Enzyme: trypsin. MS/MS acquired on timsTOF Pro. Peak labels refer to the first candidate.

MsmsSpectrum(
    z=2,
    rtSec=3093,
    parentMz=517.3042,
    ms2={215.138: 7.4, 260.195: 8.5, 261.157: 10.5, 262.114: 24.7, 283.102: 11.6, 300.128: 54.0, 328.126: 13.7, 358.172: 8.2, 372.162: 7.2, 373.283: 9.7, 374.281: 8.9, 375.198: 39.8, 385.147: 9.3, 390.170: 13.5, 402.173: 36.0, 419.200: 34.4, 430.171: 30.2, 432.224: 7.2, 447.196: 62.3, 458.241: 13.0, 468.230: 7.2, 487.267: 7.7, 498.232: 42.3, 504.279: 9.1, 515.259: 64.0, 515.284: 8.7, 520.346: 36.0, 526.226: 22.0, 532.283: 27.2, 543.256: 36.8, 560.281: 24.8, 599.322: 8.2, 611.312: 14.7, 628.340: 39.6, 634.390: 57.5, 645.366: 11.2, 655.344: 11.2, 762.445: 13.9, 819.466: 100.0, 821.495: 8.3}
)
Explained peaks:
260.20	y2+ +LK
373.28	y3+ +I
520.35	y4+ +F
634.39	y5+ +N
762.45	y6+ +Q
819.47	y7+ +G
215.14	b2+ +TL
300.13	internal-GQN
375.20	internal-NFI
447.20	internal-GQNF
Peptide candidates: {"TLGQNFILK": 0.99}
Mods: none
Monoisotopic mass: 1032.5968 Da
Error: -2.8 ppm
Cleavages seen: 6 of 8
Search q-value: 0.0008
Observed mass: 1032.594 Da